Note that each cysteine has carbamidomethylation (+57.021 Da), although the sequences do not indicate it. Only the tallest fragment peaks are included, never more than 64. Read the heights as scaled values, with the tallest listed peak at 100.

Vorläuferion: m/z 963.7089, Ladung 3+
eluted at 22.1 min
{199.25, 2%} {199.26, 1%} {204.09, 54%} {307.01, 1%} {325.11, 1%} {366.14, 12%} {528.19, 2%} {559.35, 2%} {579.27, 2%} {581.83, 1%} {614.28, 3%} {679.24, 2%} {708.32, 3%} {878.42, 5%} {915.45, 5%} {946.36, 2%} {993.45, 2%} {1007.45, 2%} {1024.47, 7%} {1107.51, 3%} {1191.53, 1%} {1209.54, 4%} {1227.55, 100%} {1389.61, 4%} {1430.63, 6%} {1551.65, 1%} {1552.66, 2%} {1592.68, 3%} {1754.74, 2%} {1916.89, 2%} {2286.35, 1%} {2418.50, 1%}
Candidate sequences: unassigned
Precursor neutral mass: 2888.105 Da

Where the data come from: For digestion, trypsin was used. The mass spectrometer used was Q Exactive HF, with CID as the fragmentation method.